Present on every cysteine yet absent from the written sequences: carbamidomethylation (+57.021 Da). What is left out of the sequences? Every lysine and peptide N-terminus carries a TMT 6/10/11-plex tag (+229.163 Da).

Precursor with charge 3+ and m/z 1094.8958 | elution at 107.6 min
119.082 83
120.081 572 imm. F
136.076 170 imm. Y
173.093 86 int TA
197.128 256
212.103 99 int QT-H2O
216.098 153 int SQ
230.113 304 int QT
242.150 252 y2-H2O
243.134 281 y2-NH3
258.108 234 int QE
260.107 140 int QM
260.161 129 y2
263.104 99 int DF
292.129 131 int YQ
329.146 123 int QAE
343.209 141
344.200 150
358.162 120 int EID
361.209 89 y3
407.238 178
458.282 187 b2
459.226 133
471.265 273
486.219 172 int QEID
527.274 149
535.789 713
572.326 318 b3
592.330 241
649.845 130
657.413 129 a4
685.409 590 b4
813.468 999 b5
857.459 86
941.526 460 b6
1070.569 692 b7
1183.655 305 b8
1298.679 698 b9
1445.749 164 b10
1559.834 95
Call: LDNLQQEIDFLTALYQAELSQMQTQI
Confidence: high
Runners-up: n/a
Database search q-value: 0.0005
Protein: Keratin, type II cytoskeletal 1 (KRT1, P04264)
Location: 305-330
Specificity: one end was not made by the enzyme

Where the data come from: Source species: Homo sapiens. Experimental condition: strain: HEK293; material: cell lysate; treatment: anti-myc co-immunoprecipitation (PMP22 bait); extract: anti-myc immunoprecipitate; method: TMT 6-plex, MudPIT LC-MS/MS. enzyme=trypsin. The fragments were produced by HCD.